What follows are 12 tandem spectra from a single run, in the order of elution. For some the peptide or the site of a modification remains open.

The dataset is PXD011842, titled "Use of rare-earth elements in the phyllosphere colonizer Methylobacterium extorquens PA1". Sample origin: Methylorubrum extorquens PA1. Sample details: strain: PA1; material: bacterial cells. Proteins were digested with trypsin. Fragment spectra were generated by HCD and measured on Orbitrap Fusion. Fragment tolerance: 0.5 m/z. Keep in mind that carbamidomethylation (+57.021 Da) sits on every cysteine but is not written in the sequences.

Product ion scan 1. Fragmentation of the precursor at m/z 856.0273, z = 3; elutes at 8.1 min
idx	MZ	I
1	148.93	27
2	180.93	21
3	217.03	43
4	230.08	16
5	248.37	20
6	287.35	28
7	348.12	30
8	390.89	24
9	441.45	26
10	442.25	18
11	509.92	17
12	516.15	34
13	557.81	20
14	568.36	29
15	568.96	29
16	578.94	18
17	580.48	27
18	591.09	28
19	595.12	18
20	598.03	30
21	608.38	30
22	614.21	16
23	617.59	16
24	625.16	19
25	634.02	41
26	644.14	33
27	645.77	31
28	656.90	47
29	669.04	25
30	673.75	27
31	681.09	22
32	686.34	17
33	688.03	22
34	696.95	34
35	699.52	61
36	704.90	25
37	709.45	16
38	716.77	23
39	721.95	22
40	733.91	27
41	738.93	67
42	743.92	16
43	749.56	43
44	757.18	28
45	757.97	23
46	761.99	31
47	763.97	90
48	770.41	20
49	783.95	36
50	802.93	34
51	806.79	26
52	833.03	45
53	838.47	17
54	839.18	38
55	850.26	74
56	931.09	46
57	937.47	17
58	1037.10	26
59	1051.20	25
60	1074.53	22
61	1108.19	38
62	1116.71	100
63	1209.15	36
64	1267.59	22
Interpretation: SETPDGDKTHEGSGQGHSAPDQTNN
Est. probability: 0.60
Marked peaks:
ion	m/z
b2	217.03
y2-NH3	230.08
y3	348.12
y5	591.09
y13++	656.90
y6	688.03
b14++	699.52
y15++	749.56
b15++	763.97
precursor-H2O+++	850.26
b19-H2O++ or b9	931.09
b21-H2O++	1037.10

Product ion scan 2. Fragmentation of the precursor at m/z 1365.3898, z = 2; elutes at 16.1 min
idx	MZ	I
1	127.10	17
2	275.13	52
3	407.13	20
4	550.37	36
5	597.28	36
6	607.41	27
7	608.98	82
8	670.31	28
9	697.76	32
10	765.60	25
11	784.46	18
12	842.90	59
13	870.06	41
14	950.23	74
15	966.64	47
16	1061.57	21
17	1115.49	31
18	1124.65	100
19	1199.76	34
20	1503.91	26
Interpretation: no peptide assigned

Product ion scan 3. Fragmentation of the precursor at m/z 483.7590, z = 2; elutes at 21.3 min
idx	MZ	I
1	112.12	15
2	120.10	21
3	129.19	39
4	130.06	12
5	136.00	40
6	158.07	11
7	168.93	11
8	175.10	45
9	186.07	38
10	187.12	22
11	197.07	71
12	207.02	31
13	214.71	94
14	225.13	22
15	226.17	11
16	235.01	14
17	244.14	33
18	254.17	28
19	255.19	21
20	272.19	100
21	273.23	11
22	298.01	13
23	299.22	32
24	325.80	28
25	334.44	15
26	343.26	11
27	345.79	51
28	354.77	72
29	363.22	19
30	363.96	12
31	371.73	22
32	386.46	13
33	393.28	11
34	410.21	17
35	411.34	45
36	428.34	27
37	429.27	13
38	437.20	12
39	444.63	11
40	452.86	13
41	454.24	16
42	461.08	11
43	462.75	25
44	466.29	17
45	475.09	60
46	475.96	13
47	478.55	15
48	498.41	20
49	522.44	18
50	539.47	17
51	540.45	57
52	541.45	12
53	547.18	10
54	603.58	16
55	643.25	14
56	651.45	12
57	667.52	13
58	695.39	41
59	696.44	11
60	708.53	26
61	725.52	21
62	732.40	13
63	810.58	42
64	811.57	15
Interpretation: (pyro)-QIGQERPR
Est. probability: 0.95
Marked peaks:
ion	m/z
b1	112.12
y1-NH3	158.07
y1	175.10
a2	197.07
b2	225.13
a3 or y2-H2O	254.17
y2	272.19
y5++	343.26
y6++	371.73
b4	410.21
y3 or y7++	428.34
precursor-H2O++	475.09
b6	695.39
b6 isotope	696.44

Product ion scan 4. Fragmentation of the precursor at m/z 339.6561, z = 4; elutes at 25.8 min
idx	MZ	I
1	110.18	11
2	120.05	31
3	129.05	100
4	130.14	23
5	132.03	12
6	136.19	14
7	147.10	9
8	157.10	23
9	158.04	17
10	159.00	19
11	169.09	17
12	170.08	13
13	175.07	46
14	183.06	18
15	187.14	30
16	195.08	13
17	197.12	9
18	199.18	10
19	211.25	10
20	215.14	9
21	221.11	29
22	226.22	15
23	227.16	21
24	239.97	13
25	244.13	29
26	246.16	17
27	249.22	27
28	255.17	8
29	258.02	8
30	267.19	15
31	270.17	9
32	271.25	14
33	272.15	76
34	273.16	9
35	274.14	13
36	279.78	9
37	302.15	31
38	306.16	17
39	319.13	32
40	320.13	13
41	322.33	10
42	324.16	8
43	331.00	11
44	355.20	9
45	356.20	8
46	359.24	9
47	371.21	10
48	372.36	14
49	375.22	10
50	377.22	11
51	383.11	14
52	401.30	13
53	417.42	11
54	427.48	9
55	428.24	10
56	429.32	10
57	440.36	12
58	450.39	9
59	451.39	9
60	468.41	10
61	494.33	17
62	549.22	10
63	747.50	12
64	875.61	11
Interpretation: no reliable match

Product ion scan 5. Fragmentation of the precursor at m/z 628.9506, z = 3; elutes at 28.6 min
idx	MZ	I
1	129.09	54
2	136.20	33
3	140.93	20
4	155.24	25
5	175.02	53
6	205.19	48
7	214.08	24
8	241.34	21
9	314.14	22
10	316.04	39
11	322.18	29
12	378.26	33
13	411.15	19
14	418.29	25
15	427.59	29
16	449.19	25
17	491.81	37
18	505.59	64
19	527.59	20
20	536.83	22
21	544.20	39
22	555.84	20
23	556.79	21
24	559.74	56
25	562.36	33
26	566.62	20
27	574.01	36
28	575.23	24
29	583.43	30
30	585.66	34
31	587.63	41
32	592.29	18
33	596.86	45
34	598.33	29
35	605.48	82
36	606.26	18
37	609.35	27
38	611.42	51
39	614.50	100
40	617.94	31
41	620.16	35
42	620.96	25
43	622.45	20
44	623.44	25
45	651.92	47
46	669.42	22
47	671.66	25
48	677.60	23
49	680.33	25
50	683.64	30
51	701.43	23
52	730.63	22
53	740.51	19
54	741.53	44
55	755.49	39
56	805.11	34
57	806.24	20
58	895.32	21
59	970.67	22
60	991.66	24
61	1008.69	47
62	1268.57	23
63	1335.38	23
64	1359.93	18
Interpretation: unassigned

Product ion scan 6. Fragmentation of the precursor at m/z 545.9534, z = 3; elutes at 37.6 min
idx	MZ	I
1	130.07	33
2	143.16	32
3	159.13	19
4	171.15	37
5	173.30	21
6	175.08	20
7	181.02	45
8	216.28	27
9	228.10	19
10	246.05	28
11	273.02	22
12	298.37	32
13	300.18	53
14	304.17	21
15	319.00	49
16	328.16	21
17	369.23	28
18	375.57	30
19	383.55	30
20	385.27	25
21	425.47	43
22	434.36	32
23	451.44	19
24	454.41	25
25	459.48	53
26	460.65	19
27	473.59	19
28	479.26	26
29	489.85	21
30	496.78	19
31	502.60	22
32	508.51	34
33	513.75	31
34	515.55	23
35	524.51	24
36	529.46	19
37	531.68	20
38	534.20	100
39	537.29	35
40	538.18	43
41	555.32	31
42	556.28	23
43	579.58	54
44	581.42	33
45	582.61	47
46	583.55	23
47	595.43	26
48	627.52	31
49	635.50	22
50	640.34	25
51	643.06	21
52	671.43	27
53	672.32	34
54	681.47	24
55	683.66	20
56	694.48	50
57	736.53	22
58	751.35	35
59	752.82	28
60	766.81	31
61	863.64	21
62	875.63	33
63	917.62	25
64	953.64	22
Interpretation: LRVAAATTTGDAGFER
Est. probability: 0.99
Marked peaks:
ion	m/z
y1	175.08
y2	304.17
y3	451.44
y4	508.51
b11++	529.46
y5	579.58
b6	582.61
b6 isotope	583.55
b7	683.66
y6	694.48
y7	751.35
y9	953.64

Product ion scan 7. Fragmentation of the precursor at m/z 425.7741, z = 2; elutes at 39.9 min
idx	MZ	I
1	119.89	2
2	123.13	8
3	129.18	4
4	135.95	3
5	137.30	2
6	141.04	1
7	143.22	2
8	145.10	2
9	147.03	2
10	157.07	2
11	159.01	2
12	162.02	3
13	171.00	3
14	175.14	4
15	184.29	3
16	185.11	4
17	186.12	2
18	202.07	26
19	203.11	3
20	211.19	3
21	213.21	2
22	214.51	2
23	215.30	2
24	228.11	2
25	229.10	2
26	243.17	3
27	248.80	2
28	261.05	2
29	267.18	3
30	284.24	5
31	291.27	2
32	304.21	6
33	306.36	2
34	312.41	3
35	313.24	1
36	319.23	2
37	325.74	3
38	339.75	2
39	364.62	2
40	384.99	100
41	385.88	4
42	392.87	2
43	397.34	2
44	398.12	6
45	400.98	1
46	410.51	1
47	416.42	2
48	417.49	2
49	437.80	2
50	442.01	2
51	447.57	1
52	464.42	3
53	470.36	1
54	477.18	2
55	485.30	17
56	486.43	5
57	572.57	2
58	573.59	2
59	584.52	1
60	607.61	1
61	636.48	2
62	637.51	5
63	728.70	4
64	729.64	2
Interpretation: none found

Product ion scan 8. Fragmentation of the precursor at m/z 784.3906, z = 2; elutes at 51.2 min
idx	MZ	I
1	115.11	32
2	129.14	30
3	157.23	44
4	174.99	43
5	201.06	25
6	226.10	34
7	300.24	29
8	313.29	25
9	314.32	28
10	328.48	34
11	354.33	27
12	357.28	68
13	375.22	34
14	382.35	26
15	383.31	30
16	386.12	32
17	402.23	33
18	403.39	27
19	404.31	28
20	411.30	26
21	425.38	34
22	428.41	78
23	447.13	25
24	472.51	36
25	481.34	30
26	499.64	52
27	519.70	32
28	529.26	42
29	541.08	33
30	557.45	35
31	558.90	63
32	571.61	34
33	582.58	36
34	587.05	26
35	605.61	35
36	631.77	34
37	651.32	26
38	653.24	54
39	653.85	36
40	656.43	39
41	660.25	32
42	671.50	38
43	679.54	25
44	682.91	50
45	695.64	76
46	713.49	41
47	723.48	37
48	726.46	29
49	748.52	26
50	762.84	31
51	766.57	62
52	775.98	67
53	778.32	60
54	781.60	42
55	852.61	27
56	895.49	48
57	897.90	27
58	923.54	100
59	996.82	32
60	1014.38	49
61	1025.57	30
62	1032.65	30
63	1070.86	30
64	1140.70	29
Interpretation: AAVAGQM(ox)AAAGTMVFR
Est. probability: 0.90
Marked peaks:
ion	m/z
a2	115.11
y1	174.99
b4	313.29
y3-NH3	404.31
b6-NH3	481.34
y5	653.24
y14++	713.49
y7	781.60
y8	852.61
y9	923.54

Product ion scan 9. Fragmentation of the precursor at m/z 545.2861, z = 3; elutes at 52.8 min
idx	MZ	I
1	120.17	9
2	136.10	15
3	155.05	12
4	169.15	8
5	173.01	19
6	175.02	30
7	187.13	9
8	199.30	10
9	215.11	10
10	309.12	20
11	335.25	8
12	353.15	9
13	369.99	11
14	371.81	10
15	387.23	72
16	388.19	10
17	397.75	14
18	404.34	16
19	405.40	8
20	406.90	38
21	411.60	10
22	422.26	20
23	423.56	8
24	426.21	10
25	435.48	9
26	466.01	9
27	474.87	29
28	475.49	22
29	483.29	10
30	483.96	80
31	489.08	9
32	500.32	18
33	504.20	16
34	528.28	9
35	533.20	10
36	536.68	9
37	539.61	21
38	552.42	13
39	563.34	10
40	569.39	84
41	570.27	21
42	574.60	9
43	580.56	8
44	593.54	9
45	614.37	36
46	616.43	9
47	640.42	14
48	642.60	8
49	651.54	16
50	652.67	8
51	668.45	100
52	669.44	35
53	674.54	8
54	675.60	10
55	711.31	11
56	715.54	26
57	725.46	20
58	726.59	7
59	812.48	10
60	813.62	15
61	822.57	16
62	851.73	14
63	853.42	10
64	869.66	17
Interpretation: none found

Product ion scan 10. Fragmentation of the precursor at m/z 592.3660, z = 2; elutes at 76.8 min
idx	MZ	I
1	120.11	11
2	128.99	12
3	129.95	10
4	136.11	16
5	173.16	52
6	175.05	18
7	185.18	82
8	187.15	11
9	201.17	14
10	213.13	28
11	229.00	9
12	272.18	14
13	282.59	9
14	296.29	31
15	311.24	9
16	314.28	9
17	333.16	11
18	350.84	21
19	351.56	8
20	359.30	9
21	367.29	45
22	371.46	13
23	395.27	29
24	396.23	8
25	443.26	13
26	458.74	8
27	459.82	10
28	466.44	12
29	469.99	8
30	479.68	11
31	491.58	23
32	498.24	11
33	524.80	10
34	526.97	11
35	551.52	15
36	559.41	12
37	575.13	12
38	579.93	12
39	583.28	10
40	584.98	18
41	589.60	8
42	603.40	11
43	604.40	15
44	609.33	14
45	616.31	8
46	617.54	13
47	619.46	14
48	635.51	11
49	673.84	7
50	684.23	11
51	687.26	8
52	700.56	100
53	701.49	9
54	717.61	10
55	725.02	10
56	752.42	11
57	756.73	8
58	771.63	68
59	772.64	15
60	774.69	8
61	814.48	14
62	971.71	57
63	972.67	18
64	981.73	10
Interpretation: LVTVAPMLAIR
Est. probability: 0.98
Marked peaks:
ion	m/z
y1	175.05
a2	185.18
b2	213.13
b3-H2O	296.29
b3	314.28
y6++	350.84
y3	359.30
b4-H2O	395.27
b4-H2O isotope	396.23
b5-H2O	466.44
y5	603.40
y6	700.56
y6 isotope	701.49
y7	771.63
y7 isotope	772.64
y9	971.71
y9 isotope	972.67

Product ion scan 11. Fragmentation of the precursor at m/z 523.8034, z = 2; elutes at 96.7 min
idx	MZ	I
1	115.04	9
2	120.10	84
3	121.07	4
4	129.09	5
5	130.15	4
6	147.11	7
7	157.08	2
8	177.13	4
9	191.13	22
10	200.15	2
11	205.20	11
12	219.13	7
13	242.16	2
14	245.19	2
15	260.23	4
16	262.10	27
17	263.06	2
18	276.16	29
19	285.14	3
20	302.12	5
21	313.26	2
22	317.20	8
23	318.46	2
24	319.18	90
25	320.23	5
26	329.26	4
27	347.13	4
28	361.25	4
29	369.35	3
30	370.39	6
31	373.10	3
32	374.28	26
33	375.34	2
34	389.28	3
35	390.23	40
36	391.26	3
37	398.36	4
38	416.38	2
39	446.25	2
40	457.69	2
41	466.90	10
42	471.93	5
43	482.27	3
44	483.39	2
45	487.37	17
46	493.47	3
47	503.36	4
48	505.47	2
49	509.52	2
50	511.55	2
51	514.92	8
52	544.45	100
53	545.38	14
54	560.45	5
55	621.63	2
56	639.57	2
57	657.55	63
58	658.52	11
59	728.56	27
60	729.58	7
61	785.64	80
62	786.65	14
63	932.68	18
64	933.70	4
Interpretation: no reliable match

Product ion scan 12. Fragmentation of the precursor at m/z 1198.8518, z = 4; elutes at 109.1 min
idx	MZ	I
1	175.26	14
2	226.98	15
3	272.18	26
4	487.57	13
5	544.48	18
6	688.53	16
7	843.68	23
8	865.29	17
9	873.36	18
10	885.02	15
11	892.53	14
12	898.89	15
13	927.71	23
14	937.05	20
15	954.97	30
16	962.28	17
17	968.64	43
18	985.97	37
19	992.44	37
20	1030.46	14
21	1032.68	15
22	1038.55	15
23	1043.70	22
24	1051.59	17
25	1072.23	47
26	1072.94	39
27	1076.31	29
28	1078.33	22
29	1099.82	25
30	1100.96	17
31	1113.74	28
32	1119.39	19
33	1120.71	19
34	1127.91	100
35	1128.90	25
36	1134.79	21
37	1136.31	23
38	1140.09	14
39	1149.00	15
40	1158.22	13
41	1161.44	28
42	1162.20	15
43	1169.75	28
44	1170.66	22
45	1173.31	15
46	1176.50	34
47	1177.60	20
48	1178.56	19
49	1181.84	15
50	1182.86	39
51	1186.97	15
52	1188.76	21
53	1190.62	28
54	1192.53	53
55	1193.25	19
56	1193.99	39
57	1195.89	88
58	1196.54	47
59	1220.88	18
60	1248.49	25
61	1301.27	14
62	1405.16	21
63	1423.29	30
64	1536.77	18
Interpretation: unidentified